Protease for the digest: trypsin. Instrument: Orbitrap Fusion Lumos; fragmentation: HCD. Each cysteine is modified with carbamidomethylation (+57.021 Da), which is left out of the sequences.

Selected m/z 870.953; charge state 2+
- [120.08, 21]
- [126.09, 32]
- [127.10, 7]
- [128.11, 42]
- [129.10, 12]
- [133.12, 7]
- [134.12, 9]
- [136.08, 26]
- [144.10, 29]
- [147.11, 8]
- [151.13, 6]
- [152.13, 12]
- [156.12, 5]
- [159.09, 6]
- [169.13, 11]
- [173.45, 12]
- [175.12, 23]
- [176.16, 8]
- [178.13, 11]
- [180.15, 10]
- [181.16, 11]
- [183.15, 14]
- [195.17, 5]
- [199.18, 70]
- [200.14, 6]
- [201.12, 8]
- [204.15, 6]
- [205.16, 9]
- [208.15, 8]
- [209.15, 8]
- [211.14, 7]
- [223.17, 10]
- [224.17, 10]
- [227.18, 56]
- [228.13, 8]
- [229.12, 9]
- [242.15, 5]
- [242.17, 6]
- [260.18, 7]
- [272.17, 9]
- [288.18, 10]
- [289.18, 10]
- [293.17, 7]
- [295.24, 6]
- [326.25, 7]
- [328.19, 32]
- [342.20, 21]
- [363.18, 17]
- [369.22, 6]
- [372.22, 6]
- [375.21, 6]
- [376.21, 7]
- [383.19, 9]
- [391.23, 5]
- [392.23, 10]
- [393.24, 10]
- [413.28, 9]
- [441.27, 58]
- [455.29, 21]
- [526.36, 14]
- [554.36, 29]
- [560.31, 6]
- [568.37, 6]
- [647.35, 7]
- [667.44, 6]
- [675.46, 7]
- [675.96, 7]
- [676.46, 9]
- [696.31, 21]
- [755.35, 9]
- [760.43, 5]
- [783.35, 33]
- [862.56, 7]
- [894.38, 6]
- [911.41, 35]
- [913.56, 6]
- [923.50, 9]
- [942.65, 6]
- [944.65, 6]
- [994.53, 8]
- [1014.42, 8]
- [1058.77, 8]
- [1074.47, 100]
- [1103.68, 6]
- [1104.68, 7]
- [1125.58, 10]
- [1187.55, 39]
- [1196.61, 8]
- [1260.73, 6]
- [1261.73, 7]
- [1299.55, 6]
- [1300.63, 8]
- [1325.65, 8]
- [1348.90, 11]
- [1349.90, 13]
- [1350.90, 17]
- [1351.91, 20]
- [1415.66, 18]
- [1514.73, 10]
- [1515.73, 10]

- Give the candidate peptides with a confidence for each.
  1. LIVDLIYQSGFEGMR	high, 99%

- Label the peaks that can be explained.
  175.12: y1+, 363.18: y3+, 696.31: y6+, 783.35: y7+, 911.41: y8+, 1074.47: y9+, 1187.55: y10+, 1300.63: y11+, 1415.66: y12+, 1514.73: y13+, 227.18: b2+, 326.25: b3+, 441.27: b4+, 554.36: b5+, 667.44: b6+, 894.38: y8-NH3+, 199.18: a2+, 413.28: a4+, 526.36: a5+, 201.12: internal DL-CO, 229.12: internal DL, 328.19: internal IVD, 342.20: internal DLI, 120.08: imm(F), 136.08: imm(Y), 1515.73: y13+ M+1

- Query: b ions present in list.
  b2, b3, b4, b5 and b6.

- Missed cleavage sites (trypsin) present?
  There are none.

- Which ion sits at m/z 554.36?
  The annotation at m/z 554.36 is b5+, which stands for the first 5 residues (LIVDL), charge 1+.

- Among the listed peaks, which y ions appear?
  y1, y3, y6, y7, y8, y9, y10, y11, y12 and y13.